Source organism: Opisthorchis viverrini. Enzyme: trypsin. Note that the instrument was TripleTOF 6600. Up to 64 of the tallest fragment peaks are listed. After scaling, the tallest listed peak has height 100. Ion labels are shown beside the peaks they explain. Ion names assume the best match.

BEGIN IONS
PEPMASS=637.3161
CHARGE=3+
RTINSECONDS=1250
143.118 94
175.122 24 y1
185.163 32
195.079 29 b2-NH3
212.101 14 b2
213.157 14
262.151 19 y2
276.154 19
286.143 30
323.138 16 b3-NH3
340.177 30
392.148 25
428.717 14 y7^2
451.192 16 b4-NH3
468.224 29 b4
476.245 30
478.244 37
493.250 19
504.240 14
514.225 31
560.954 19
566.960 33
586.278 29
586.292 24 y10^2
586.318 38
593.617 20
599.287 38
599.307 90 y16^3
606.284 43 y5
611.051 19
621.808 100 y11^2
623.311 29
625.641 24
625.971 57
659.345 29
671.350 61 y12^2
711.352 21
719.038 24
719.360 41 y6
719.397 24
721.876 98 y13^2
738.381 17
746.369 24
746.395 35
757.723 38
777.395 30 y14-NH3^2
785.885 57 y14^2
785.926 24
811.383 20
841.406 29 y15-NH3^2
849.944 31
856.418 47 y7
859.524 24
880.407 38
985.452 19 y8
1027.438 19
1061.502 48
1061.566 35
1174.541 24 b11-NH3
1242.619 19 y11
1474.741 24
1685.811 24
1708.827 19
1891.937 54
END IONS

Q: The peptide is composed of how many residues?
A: Residues: 17.

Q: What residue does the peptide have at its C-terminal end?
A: Arginine (R)

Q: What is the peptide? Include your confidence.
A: NPQQTVASVEHLQSESR
ID confidence: very high